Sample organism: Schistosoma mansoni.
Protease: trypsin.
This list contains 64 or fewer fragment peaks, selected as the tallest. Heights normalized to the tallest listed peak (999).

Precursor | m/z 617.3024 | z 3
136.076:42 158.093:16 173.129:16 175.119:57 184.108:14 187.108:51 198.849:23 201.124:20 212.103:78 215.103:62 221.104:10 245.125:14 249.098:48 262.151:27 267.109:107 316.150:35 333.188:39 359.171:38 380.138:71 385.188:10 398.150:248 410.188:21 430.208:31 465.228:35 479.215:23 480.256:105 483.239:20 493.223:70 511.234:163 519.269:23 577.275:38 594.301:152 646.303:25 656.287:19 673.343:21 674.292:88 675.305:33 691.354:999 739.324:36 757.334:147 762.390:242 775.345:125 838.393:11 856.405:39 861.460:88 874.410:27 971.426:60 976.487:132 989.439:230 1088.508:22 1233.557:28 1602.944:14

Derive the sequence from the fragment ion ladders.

In neutral form, the 3+ precursor at m/z 617.3024 has a mass of 1848.885 Da.

y fragments, read from the C-terminus, starting with one water and one proton (19.018):
y1 175.119: +156.101 = R
y2 262.151: +87.032 = S
y3 333.188: +71.037 = A
y4 480.256: +147.068 = F
y5 594.301: +114.045 = N
y6 691.354: +97.053 = P
y7 762.390: +71.036 = A
y8 861.460: +99.070 = V
y9 976.487: +115.027 = D
Going from the last y ion to the whole peptide (MH+): 873.41 = a stretch that the mass alone does not identify

b series from the N-terminal end, starting value H+ (1.007):
b2 267.109: +266.102 = a mass that would fit E + H
b3 398.150: +131.041 = M
b4 511.234: +113.084 = L/I
b5 674.292: +163.058 = Y
b6 775.345: +101.053 = T
b7 874.410: +99.065 = V
b8 989.439: +115.029 = D
b9 1088.508: +99.069 = V

That gives [266.102 Da]MLYTVDVAPNFASR; these steps do not settle the rest. I and L are not distinguished.

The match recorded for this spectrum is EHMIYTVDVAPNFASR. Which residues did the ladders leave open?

266.102 Da is EH, whose residues add up to 266.102.
The whole peptide comes to 1848.883 Da, against 1848.885 measured.

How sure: 0.99
Peak assignments:
136.076 imm(Y)
158.093 y1-NH3
173.129 internal-TV-CO
175.119 y1
184.108 internal-PN-CO
187.108 internal-VD-CO
201.124 internal-TV
212.103 internal-PN
215.103 internal-VD
245.125 y2-NH3
249.098 b2-H2O
262.151 y2
267.109 b2
316.150 internal-TVD
333.188 y3
359.171 internal-PNF
380.138 b3-H2O
398.150 b3
430.208 internal-APNF
479.215 internal-YTVD
480.256 y4
483.239 a4
493.223 b4-H2O
511.234 b4
577.275 y5-NH3
594.301 y5
646.303 a5
656.287 b5-H2O
673.343 y6-H2O
674.292 b5
691.354 y6
757.334 b6-H2O
762.390 y7
775.345 b6
838.393 b15++
856.405 b7-H2O
861.460 y8
874.410 b7
971.426 b8-H2O
976.487 y9
989.439 b8
1088.508 b9